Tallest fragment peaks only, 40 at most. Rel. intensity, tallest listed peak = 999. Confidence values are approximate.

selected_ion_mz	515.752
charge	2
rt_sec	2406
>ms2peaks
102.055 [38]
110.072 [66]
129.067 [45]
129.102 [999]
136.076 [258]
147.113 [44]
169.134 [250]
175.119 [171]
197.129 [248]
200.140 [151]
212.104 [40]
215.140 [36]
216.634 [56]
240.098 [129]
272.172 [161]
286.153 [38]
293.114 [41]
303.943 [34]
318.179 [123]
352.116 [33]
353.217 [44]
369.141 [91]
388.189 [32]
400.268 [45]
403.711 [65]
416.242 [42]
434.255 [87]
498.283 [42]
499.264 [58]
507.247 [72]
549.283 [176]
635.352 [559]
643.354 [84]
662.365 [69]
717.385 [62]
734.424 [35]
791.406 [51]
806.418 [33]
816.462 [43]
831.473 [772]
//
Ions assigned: [(102.06, "imm E"), (175.12, "y1"), (212.10, "a2"), (240.10, "b2"), (352.12, "b3-17"), (369.14, "b3"), (416.24, "y3-18"), (434.26, "y3"), (549.28, "y4"), (662.37, "y5"), (791.41, "y6")]
Call: [Gln->pyro-Glu]-QQEIDMKR (high)
Mods: cyclisation to pyroglutamate on the N-terminus; Theoretical neutral mass: 1029.4913 Da; Bond coverage: 5 of 7; Protein: Unconventional myosin-VI (Myo6, Q64331); Residues: 1136-1143; Protein's organism: Mus musculus

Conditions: Taxonomy: Mus musculus. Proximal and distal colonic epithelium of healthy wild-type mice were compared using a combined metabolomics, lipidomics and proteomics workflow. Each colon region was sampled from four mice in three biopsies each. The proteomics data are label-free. The protease used was trypsin. MS2 spectra: HCD, acquired on Q Exactive HF-X.